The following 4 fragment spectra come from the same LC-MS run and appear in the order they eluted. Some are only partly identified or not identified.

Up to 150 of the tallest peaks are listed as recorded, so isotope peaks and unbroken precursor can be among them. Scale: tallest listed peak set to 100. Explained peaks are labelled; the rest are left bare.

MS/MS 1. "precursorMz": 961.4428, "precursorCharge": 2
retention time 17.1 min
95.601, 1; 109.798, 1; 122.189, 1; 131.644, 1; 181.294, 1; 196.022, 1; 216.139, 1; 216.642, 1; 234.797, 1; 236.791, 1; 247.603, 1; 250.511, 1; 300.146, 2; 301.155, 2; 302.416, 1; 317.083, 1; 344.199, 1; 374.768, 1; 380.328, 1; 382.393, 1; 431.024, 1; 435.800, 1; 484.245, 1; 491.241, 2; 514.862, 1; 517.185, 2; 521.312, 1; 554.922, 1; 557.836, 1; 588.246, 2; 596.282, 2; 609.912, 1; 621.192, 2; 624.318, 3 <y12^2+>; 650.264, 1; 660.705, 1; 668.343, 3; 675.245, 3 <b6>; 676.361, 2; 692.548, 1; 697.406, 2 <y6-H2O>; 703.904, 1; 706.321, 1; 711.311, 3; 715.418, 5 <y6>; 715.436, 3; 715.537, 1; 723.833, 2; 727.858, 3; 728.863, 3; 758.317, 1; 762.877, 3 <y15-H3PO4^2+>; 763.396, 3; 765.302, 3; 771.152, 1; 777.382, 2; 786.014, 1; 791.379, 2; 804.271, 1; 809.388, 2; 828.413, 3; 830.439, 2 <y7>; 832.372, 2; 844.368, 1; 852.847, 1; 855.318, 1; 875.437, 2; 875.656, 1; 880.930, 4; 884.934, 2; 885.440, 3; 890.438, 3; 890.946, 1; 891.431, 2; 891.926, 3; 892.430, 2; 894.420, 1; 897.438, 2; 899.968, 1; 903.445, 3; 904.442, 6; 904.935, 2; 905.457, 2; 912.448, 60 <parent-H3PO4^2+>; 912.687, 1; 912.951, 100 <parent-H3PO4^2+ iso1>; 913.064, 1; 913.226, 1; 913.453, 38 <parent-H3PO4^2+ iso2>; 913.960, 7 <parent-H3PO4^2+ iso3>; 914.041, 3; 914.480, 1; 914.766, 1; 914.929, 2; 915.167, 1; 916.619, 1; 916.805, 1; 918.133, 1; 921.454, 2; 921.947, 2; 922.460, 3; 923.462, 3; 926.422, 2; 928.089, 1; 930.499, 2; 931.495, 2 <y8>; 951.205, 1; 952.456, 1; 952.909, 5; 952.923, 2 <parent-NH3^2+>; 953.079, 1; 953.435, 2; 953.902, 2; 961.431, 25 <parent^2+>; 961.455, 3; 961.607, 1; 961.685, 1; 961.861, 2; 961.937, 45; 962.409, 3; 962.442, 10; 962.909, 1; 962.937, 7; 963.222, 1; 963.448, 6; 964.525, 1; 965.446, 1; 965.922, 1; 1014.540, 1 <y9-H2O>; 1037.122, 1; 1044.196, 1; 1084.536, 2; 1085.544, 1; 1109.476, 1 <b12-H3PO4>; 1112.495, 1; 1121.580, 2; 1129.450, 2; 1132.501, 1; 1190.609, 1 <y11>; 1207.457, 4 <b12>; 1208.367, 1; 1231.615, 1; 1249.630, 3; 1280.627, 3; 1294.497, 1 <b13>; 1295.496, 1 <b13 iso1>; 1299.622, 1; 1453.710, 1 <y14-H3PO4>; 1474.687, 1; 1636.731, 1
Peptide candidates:
- AVEAHS(+79.97)GASTTDSSLRPR (fairly high)
Theoretical neutral mass: 1920.8691 Da | Precursor mass error: +1.0 ppm | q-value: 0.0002 | Order not fixed by the main ion series: A1-S6, A8-T10, S14-R18

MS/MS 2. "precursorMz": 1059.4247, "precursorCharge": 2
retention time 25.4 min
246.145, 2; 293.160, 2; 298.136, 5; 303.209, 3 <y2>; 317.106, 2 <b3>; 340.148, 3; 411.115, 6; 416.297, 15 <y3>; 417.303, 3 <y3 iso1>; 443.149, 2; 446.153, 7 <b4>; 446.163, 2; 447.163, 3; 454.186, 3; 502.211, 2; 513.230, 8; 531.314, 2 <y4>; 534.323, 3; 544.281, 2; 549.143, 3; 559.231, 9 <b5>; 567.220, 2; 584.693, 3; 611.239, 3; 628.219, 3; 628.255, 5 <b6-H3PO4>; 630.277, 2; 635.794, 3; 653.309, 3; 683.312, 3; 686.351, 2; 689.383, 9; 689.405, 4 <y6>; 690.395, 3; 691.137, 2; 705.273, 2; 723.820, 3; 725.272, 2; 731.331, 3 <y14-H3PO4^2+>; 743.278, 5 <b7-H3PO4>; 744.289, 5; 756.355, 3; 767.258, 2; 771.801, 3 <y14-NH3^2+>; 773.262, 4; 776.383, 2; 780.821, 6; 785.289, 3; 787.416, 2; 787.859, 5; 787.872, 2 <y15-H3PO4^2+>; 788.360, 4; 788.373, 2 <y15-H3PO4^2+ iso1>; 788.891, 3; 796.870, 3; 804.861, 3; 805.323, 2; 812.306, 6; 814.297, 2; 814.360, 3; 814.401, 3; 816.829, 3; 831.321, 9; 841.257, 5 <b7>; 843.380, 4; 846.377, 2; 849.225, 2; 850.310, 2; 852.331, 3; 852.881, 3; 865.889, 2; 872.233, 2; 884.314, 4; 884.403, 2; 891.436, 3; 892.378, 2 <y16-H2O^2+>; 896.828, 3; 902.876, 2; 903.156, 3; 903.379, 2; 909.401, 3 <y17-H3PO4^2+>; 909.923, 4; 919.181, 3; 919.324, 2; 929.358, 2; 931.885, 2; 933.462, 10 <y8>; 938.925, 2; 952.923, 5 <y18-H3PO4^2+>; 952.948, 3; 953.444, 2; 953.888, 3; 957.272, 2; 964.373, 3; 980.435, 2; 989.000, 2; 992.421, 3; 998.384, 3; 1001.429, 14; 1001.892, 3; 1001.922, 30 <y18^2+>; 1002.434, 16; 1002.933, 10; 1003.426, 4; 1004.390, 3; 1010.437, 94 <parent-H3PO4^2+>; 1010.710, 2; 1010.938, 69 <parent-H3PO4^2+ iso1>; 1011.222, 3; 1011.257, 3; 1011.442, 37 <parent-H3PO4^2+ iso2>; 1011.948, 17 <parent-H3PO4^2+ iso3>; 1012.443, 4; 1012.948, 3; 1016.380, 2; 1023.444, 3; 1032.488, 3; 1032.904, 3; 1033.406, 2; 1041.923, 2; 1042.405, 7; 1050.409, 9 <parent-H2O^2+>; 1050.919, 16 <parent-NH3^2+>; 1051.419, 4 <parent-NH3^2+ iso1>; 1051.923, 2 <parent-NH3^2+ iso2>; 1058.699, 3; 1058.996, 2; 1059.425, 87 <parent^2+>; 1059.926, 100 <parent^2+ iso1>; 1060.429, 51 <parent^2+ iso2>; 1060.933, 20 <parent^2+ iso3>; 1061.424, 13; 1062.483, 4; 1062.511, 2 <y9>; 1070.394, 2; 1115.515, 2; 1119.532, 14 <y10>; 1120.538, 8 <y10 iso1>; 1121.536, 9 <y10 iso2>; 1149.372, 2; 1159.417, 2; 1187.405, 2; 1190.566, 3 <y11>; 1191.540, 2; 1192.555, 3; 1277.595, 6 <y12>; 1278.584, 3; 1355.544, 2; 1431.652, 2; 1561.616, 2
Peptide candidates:
- DSNELS(+79.97)DSAGEEDSADLKR (high)
Theoretical neutral mass: 2116.8434 Da | Precursor mass error: -4.0 ppm | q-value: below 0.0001 | Order not fixed by the main ion series: S2-N3, S6-D7, E12-D13, S14-A15, K18-R19

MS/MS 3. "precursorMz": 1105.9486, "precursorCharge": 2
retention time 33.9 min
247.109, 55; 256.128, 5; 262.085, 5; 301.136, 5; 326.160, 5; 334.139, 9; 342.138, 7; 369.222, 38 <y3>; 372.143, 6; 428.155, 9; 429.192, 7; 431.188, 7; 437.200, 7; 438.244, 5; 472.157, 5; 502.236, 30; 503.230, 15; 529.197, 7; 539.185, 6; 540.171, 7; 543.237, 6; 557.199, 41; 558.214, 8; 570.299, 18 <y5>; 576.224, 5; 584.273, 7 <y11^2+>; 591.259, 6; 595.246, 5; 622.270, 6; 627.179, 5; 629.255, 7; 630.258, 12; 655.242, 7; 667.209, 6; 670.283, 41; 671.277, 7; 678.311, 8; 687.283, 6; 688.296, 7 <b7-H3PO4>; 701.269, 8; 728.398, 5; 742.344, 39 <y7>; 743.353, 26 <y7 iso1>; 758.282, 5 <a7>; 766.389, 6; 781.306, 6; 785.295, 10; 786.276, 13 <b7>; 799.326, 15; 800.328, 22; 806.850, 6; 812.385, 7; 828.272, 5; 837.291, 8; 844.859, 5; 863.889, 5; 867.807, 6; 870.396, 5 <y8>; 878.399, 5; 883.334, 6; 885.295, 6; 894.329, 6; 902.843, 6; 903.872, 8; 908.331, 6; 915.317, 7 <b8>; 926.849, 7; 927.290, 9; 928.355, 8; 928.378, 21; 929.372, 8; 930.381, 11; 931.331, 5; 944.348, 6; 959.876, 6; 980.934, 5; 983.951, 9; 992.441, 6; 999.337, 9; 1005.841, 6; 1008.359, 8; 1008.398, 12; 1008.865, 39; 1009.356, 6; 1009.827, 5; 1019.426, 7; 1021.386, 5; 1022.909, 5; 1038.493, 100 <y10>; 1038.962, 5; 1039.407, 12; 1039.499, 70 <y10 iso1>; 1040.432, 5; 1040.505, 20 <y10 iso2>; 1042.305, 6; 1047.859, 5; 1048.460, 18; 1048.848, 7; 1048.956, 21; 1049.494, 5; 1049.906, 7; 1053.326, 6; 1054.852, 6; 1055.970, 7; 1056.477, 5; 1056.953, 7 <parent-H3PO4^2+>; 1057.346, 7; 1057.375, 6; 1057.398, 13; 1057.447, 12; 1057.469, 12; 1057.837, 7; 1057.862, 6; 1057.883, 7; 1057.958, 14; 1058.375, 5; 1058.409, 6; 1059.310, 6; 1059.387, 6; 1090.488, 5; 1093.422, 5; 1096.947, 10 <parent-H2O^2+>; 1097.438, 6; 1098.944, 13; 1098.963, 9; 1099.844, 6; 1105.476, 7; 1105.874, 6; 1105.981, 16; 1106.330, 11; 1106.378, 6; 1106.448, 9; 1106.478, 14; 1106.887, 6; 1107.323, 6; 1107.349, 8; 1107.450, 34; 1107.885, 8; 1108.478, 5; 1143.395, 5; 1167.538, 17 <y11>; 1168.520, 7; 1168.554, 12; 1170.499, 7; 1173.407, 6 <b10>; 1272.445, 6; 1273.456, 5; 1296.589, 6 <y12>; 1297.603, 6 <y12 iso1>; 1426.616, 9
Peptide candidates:
- S(+79.97)STMGELEEEPAQGDSNPPR (medium)
- SST(+79.97)MGELEEEPAQGDSNPPR (very low)
- SS(+79.97)TMGELEEEPAQGDSNPPR (very low)
Same sequence; the site is what is uncertain.

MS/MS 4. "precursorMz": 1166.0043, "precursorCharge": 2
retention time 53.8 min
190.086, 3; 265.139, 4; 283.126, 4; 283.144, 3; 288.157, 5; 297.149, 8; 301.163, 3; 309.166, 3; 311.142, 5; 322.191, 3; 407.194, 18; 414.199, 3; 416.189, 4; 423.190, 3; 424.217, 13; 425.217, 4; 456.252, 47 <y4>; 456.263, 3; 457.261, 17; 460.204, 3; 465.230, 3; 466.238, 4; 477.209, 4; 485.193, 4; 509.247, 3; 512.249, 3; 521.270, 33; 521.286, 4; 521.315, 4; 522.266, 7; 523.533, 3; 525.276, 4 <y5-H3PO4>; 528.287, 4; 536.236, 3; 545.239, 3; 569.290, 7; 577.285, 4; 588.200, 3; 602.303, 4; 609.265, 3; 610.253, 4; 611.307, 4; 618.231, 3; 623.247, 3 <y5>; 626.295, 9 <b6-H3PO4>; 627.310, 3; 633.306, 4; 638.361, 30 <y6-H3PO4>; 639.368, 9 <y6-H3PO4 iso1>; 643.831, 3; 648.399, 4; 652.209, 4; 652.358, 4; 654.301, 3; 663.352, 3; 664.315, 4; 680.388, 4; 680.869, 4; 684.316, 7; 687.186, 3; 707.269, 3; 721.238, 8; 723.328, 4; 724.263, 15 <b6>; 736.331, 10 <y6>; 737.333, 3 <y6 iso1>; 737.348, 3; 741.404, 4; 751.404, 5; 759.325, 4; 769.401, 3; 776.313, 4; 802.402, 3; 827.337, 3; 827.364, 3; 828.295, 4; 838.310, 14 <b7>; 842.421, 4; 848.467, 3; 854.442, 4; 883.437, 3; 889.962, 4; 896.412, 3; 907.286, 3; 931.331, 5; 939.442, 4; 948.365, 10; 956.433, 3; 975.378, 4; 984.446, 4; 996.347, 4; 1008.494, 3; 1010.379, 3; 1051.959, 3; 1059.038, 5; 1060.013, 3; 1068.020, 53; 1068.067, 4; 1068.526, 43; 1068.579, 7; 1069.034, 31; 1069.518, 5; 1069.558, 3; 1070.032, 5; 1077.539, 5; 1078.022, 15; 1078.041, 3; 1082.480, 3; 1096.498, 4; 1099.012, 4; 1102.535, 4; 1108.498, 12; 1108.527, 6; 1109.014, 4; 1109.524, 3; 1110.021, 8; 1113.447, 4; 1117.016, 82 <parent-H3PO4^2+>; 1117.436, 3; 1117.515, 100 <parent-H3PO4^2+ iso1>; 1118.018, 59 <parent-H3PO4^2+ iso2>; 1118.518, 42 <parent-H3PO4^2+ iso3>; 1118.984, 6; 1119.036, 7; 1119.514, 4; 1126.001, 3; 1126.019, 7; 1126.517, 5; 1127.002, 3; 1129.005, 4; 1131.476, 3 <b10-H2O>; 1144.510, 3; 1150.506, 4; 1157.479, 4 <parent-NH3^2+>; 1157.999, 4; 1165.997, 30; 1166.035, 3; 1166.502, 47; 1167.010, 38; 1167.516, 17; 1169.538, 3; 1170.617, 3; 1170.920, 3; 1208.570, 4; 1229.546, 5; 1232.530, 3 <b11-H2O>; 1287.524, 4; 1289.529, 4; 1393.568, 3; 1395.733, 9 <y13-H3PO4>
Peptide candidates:
- RGS(+79.97)DIDNPTLTVMDIS(+79.97)PPSR (fairly high)
Theoretical neutral mass: 2330.0015 Da | Precursor mass error: -3.2 ppm | Order not fixed by the main ion series: R1-D6, P8-D14, P17-R20

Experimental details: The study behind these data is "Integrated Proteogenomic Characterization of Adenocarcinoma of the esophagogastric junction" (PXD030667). The sample was taken from Homo sapiens. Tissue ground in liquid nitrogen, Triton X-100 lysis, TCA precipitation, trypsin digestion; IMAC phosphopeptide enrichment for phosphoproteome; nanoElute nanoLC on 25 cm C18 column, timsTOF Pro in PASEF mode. Peptides were generated by digestion with trypsin.